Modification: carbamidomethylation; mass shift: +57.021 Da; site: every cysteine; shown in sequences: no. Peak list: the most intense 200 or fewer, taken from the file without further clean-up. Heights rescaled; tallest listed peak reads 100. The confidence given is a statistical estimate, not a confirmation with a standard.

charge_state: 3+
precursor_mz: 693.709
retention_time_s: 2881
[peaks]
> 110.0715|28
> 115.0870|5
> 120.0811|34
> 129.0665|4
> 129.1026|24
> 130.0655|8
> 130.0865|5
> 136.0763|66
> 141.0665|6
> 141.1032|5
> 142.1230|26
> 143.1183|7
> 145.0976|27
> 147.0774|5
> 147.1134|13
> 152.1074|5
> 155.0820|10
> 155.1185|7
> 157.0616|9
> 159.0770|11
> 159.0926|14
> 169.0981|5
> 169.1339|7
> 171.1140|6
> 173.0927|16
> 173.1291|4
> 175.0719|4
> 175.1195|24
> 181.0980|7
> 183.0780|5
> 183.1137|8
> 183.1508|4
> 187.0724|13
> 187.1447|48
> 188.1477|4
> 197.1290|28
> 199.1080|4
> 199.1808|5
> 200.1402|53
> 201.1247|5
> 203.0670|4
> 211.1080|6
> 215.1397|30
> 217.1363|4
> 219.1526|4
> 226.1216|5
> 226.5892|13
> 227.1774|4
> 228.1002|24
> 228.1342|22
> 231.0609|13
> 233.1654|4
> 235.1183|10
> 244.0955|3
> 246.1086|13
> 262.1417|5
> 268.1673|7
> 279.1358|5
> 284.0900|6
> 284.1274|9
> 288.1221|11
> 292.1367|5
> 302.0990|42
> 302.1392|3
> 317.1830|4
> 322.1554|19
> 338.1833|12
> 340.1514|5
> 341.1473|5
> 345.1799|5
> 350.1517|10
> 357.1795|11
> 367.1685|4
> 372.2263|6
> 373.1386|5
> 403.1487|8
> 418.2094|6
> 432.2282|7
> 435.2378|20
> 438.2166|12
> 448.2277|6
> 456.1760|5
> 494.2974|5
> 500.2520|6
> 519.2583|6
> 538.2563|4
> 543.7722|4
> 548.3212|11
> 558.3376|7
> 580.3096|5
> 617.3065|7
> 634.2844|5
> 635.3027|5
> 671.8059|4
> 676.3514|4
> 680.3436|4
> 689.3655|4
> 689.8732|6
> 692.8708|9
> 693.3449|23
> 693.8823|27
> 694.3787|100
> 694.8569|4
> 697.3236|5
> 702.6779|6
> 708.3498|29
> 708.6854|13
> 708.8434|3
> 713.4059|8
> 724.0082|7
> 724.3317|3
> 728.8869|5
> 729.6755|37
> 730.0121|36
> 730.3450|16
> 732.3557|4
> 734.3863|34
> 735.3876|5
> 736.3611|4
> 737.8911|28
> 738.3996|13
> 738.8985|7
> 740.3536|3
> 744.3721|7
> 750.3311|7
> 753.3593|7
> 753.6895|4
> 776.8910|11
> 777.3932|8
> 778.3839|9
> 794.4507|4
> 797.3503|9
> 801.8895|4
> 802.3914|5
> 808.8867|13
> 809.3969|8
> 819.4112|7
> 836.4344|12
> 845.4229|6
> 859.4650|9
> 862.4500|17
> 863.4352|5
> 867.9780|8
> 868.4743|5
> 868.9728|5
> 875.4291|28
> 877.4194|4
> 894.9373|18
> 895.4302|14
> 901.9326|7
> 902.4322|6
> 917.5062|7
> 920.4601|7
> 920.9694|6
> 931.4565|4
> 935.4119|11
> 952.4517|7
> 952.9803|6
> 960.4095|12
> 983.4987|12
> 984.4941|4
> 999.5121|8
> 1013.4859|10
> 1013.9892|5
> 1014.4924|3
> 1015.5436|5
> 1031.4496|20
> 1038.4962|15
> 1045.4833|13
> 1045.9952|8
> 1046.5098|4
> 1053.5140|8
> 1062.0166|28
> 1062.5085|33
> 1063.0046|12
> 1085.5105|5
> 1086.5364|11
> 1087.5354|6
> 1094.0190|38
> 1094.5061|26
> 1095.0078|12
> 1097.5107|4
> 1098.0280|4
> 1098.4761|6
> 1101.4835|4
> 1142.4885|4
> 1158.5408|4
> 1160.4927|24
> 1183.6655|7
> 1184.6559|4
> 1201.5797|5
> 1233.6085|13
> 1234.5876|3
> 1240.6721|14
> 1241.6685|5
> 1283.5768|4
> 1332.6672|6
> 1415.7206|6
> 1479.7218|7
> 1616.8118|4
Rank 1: SSAVFIPHGPGAVSDVAAQIR
Confidence: probable, 90%
Mods: none | Explained intensity: 13% | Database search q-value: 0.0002 | Source protein: Hypersensitive-induced response protein 3 (HIR3, Q9SRH6) | Location: 255-275 | Protein's organism: Arabidopsis thaliana | Stretches of unproven order: P10-V13, S14-V16, A17-I20
Assigned peaks:
F immonium 120.0811
H immonium 110.0715
y15++ 737.8911
y1+ 175.1195
b3-H2O+ 228.1002
y13+ 1240.6721
y15++ M+1 738.3996
b3+ 246.1086
y8+ 859.4650
b2-H2O+ 157.0616
y17++ 867.9780
y5+ 558.3376
y18++ 917.5062
y15++ M+2 738.8985
y12+ 1183.6655
y14++ M+1 689.8732
y15-H2O++ 728.8869
a2+ 147.0774
b4+ 345.1799
y13+ M+1 1241.6685
y17++ M+2 868.9728
y17++ M+1 868.4743
a4+ 317.1830
y16++ 794.4507
y14++ 689.3655
b2+ 175.0719
Another precursor seems to contribute: ITADDAPGETWHM[Oxidation]VFSHQGEIPYR (4+), giving b2+ 215.1397, y2+ 338.1833, y3+ 435.2378, y4+ 548.3212, y6+ 734.3863, y7+ 862.4500, y9+ 1086.5364, y10+ 1233.6085, y11+ 1332.6672

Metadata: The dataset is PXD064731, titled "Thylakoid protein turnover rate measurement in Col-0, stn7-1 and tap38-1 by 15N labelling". Biological source: Arabidopsis thaliana. The study asks how state transitions affect thylakoid protein turnover in Arabidopsis. In vivo 15N labelling was used to measure turnover rates in wild type Col-0 and in stn7-1 and tap38-1 knockout mutants, which are locked in State I and State II respectively. Only two wild-type runs, at labelling time points T0 and T1, are present here. Conditions of this sample: strain: Col-0; genotype: wild type; treatment: 15N metabolic labelling. The protein sample was treated with trypsin for digestion. The spectra come from Orbitrap Exploris 240, and fragmentation was by HCD.